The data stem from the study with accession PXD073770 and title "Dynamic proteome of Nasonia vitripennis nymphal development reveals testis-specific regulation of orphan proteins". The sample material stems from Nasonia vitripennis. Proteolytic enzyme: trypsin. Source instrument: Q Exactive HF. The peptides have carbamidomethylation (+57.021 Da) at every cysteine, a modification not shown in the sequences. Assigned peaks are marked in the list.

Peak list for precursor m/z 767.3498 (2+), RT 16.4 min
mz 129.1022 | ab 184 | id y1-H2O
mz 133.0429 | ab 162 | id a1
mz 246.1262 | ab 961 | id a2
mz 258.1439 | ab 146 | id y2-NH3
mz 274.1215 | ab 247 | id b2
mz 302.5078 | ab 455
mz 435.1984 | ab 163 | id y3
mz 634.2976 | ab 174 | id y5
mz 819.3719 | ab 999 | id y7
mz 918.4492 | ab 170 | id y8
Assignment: CINNNVGQAQCQK
ID confidence: 90%
Elemental formula: C59H100N22O22S2
Calculated mass: 1532.6824 Da
Protein: Dumpy (A0A7M7QVF9)
Protein positions: 2149-2161
Measured neutral mass: 1532.685 Da
Stretches of unproven order: C1-I2, G7-Q8, A9-Q10, C11-K13